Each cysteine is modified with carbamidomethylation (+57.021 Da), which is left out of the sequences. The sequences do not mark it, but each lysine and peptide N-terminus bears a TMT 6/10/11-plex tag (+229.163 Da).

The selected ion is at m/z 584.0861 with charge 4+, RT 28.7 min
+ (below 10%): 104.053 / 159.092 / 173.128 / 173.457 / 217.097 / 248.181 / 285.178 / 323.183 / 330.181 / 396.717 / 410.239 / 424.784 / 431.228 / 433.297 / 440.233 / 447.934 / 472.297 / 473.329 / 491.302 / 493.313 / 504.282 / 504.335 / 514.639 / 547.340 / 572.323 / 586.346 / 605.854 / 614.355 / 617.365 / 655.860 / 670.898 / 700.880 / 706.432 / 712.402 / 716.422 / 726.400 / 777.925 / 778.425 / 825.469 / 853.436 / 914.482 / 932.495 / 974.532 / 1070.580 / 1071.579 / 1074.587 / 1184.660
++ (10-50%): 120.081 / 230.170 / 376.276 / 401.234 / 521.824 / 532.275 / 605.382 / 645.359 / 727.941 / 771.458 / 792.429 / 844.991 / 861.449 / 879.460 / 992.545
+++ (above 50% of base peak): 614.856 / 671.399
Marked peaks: y7++ (614.856), y8++ (671.399), b4+ (645.359), b3+ (532.275), b6+ (879.460), y10++ (771.458), F immonium (120.081), b6-H2O+ (861.449), y1+ (376.276), y5++ (521.824), b5+ (792.429), b7+ (992.545), y9++ (727.941), y11++ (844.991), b2+ (401.234), cleaved tag (230.170), y6++ (586.346), y4++ (493.313), y7+++ (410.239), y8+++ (447.934), y3++ (424.784), y2+ (491.302), b7-H2O+ (974.532), a3+ (504.282), M immonium (104.053), a4+ (617.365), y10+++ (514.639), y7-H2O++ (605.854)
Top hit: GNMLFSLIGEGHKDK
Certainty: secure
Molecular formula: C96[13C]12H176N23[15N]3O28S | Calculated mass: 2332.3182 Da | Share of listed intensity explained: 74% | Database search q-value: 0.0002 | Protein: NHL repeat-containing protein 2 (NHLRC2, Q8NBF2) | Protein's organism: Homo sapiens | Neutral mass: 2332.315 Da | Order taken from the database: G1-N2

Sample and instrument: The biological material was derived from Homo sapiens. Recorded for this sample: material: sperm from semen; clinical group: normal. Proteins were digested with trypsin. The mass spectrometer used was Orbitrap Fusion, with HCD as the fragmentation method.